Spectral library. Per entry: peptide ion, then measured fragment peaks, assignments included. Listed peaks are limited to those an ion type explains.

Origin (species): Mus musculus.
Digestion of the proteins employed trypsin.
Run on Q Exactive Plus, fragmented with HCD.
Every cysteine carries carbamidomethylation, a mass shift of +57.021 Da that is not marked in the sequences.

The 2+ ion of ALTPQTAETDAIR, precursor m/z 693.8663
[101.0709,24.0] [imm. Q]
[102.0548,3.8] [imm. E]
[157.1333,72.2] [a2]
[171.1129,4.1] [internal TP-CO]
[173.0925,4.1] [internal TA]
[175.1187,43.7] [y1]
[181.0967,7.4] [internal TP-H2O]
[185.1282,97.2] [b2]
[197.1283,5.2] [internal LT-H2O]
[198.1241,10.8] [internal PQ-CO]
[199.1081,4.8] [internal TP]
[201.0859,5.8] [internal AE]
[215.1376,5.4] [internal LT]
[226.1179,65.1] [internal PQ]
[286.1754,23.4] [b3]
[309.1547,6.8] [internal TPQ-H2O]
[327.1655,17.1] [internal TPQ]
[359.2396,27.9] [y3]
[398.2021,12.6] [internal PQTA]
[474.2654,6.0] [y4]
[494.2447,5.3] [y9-NH3^2+]
[542.2733,7.5] [y10-H2O^2+]
[551.2811,33.1] [y10^2+]
[575.3082,17.0] [y5]
[592.7958,4.5] [y11-H2O^2+]
[594.3257,5.2] [b6-H2O]
[601.8030,4.4] [y11^2+]
[704.3574,26.8] [y6]
[775.3910,52.9] [y7]
[876.4384,100.0] [y8]
[987.4722,7.8] [y9-NH3]
[1004.4986,26.9] [y9]
[1101.5505,96.7] [y10]
[1202.5956,6.7] [y11]
Conf.: 99%

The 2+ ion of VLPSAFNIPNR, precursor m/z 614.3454
[86.0970,75.5] [imm. L/I]
[120.0810,28.1] [imm. F]
[157.0972,30.8] [internal PS-CO]
[159.0763,3.2] [internal SA]
[167.0817,17.6] [internal PS-H2O]
[175.1191,12.4] [y1]
[183.1488,3.3] [internal LP-CO]
[185.0922,36.6] [internal PS]
[185.1648,79.5] [a2]
[211.1440,2.6] [internal LP]
[213.1593,20.8] [b2]
[238.1185,30.1] [internal PSA-H2O]
[256.1289,23.7] [internal PSA]
[262.1174,2.8] [internal FN]
[272.1365,1.8] [y2-NH3]
[289.1613,3.0] [y2]
[368.2009,2.6] [y3-H2O]
[369.1888,7.8] [y3-NH3]
[375.2026,12.9] [internal FNI]
[386.2146,85.6] [y3]
[403.1966,8.4] [internal PSAF]
[499.2979,18.5] [y4]
[508.2671,32.5] [y9^2+]
[517.2404,8.8] [internal PSAFN]
[596.3126,1.8] [y5-NH3]
[630.3248,14.3] [internal PSAFNI]
[760.4082,55.8] [y6]
[831.4460,67.1] [y7]
[900.4675,2.9] [y8-H2O]
[918.4790,97.8] [y8]
[997.5161,2.2] [y9-H2O]
[1015.5312,100.0] [y9]
Conf.: 99%

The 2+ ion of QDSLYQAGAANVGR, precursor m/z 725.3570
[101.0710,28.3] [a1]
[136.0752,50.5] [imm. Y]
[175.1183,12.2] [y1]
[216.0991,7.9] [a2]
[227.0657,7.9] [b2-NH3]
[232.1402,6.5] [y2]
[244.0923,27.2] [b2]
[313.1145,16.4] [b3-H2O]
[331.1236,29.5] [b3]
[331.2087,8.1] [y3]
[426.2010,9.6] [b4-H2O]
[427.1793,15.6] [b4-NH3]
[444.2088,7.7] [b4]
[445.2484,7.9] [y4]
[516.2913,11.0] [y5]
[644.3433,80.1] [y7]
[715.3849,100.0] [y8]
[826.4233,10.6] [y9-NH3]
[843.4435,84.8] [y9]
[1006.5010,63.0] [y10]
[1206.6173,13.0] [y12]
Conf.: 99%

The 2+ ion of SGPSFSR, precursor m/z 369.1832
[60.0453,9.8] [a1]
[70.0659,62.3] [imm. P]
[112.0873,3.8] [imm. R-NH3]
[117.0662,8.3] [a2]
[120.0812,100.0] [imm. F]
[145.0609,7.2] [b2]
[158.0925,4.8] [y1-NH3]
[175.1191,29.2] [y1]
[239.6238,1.3] [y4-H2O^2+]
[242.1134,7.0] [b3]
[262.1513,4.2] [y2]
[297.1559,13.9] [y5^2+]
[409.2206,11.6] [y3]
[478.2393,1.3] [y4-H2O]
[496.2510,28.6] [y4]
[593.3052,9.2] [y5]
Conf.: 98%

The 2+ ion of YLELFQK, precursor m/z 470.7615
[84.0448,6.9] [imm. E-H2O]
[84.0814,12.4] [imm. K-NH3]
[86.0970,74.1] [imm. L/I]
[101.0712,7.3] [imm. Q]
[102.0553,4.0] [imm. E]
[120.0810,33.6] [imm. F]
[129.1025,13.4] [y1-H2O]
[130.0867,2.7] [y1-NH3]
[136.0757,100.0] [imm. Y]
[147.1128,9.4] [y1]
[215.1384,3.3] [internal LE-CO]
[243.1331,10.2] [internal LE]
[249.1599,41.7] [a2]
[257.1610,2.5] [y2-H2O]
[258.1444,11.1] [y2-NH3]
[275.1708,8.9] [y2]
[276.1333,6.6] [internal FQ]
[277.1543,7.2] [b2]
[422.2391,11.9] [y3]
[535.3245,4.1] [y4]
[646.3538,3.8] [y5-H2O]
[664.3645,18.2] [y5]
[777.4474,8.8] [y6]
Conf.: 99%

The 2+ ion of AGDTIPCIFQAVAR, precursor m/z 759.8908
[120.0804,6.1] [imm. F]
[129.0658,2.3] [b2]
[171.1126,1.0] [internal AV]
[175.1187,4.5] [y1]
[187.1433,4.7] [internal TI-CO]
[197.1280,2.4] [internal TI-H2O]
[199.0708,2.4] [internal DT-H2O]
[215.1375,2.0] [internal TI]
[217.0812,1.9] [internal DT]
[230.0960,1.4] [internal PC-CO]
[242.1507,1.1] [internal AVA]
[244.0917,5.7] [b3]
[256.0912,2.5] [internal GDT-H2O]
[258.0897,4.3] [internal PC]
[274.1024,1.7] [internal GDT]
[327.1284,22.5] [b4-H2O]
[345.1390,17.2] [b4]
[371.1744,1.9] [internal IPC]
[430.2289,9.0] [a5]
[440.2139,7.7] [b5-H2O]
[458.2255,1.4] [b5]
[531.2812,2.2] [y9^2+]
[691.3833,5.9] [y6]
[804.4633,4.5] [y7]
[964.5008,6.1] [y8]
[1061.5530,100.0] [y9]
[1174.6262,1.7] [y10]
Conf.: 99%